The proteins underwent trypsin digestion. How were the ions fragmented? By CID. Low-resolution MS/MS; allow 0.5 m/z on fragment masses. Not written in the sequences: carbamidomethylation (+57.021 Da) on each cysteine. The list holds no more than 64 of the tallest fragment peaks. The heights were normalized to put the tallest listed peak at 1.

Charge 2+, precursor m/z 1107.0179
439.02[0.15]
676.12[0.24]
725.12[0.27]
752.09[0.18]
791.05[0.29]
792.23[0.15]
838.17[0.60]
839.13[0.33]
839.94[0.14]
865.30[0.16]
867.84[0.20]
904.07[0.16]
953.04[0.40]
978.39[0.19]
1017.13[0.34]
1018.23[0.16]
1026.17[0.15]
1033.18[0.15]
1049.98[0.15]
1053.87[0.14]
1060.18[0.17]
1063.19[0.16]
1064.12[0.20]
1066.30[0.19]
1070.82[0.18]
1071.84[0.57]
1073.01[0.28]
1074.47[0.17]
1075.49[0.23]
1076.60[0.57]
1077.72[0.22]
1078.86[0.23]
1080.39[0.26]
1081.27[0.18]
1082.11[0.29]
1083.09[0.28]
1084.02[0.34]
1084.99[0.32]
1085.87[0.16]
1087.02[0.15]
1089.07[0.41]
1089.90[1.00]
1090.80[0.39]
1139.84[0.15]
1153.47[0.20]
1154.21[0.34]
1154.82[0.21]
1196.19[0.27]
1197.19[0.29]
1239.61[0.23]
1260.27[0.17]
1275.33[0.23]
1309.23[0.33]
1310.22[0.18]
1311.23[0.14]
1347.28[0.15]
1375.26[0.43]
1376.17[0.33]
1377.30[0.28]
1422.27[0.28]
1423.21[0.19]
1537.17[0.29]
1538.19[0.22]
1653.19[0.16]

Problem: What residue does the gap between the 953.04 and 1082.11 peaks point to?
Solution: The distance between the peaks is 129.07, which fits the residue mass of glutamate (E), 129.04.

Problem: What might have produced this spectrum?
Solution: KEFGVDDLLNEDLGNDYEK
Confidence: near certain, 99%

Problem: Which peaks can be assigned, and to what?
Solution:
y3	439.02
y6	725.12
y7	838.17
y8	953.04
y9	1082.11
y10	1196.19
y11	1309.23
y12	1422.27
y17²⁺	978.39
b6	676.12
b7	791.05
b8	904.07
b9	1017.13
b11	1260.27
b12	1375.26
y9-H2O	1064.12
b7 13C	792.23
y7 13C	839.13
b9 13C	1018.23
y11 13C	1310.22
b12 13C	1376.17
y12 13C	1423.21

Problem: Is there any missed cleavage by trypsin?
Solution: Uncut after K1; total 1.